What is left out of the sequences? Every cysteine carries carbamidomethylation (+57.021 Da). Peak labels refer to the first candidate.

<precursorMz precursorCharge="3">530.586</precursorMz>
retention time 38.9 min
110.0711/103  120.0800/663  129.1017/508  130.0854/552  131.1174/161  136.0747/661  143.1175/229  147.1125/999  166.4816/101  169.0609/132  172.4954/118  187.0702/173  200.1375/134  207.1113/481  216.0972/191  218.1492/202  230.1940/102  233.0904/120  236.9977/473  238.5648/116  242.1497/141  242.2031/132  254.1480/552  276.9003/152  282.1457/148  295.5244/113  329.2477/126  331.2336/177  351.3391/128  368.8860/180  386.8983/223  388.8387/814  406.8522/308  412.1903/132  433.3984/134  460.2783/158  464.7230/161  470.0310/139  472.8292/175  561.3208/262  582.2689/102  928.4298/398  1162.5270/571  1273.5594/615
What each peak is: y(1) = 147.1125, y(2) = 218.1492, y(3) = 331.2336, y(4) = 460.2783, y(5) = 561.3208, y(8) = 928.4298, y(8)(2+) = 464.7230, y(10) = 1162.5270, b(2) = 187.0702, y(1)-H2O = 129.1017, y(1)-NH3 = 130.0854, y(2)-H2O = 200.1375, y(11)-NH3 = 1273.5594, b(2)-H2O = 169.0609, b(3)-H2O = 282.1457, int. QS = 216.0972, int. LQ = 242.1497, H immonium = 110.0711, F immonium = 120.0800
Call: EGLQSFDDHTELAK (99%)
Mods: none; Formula: C68H104N18O26; Theoretical neutral mass: 1588.7369 Da; Intensity explained: 51%; Bonds covered: 8 of 13; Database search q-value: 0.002; Organism: Paramecium tetraurelia; Residues the ladder does not order: E1-G2, L3-Q4, S5-F6, D7-H9

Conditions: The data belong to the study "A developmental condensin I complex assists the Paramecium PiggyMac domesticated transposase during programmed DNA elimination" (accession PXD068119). Sample source (organism): Paramecium tetraurelia. The protein sample was treated with trypsin for digestion. Mass spectrometer used: timsTOF Pro 2.